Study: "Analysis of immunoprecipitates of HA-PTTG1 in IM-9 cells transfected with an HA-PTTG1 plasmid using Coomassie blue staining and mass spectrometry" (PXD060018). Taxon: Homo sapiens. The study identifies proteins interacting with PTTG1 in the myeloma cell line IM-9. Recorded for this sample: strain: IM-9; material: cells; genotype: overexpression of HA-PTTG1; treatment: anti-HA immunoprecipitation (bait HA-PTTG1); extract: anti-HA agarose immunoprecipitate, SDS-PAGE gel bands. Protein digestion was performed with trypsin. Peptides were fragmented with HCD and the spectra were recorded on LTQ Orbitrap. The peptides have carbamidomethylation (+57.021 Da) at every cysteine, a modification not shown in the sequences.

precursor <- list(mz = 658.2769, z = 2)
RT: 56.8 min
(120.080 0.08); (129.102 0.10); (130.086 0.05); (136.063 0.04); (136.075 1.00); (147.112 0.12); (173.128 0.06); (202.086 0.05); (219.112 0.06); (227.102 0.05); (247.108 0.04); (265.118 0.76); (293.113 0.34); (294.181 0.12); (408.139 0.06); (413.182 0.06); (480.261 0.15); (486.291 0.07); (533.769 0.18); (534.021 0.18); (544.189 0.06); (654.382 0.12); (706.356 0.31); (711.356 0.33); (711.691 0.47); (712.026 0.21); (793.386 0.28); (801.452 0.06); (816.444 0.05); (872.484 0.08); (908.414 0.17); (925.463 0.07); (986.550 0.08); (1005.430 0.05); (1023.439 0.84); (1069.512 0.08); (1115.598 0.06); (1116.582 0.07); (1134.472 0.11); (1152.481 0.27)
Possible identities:
- YEDDSPEWFK, 0.99
Mods: none | Chemical formula: C61H78N12O21 | Precursor mass error: -0.9 ppm | Intensity explained: 67% | Backbone bonds with an ion: 8 of 9 | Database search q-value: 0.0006 | From protein: Coagulation factor V (F5, P12259) | Location: 1686-1695 | Organism: Homo sapiens | Residues whose order the peaks leave open: P6-E7
Fragment ions:
y1+: 147.112
y2+: 294.181
y3+: 480.261
y5+: 706.356
y6+: 793.386
y7+: 908.414
y8+: 1023.439
y9+: 1152.481
b2+: 293.113
b3+: 408.139
y1-H2O+: 129.102
y1-NH3+: 130.086
y8-H2O+: 1005.430
y9-H2O+: 1134.472
a2+: 265.118
int. PE: 227.102
int. PEW: 413.182
immonium F: 120.080
immonium Y: 136.075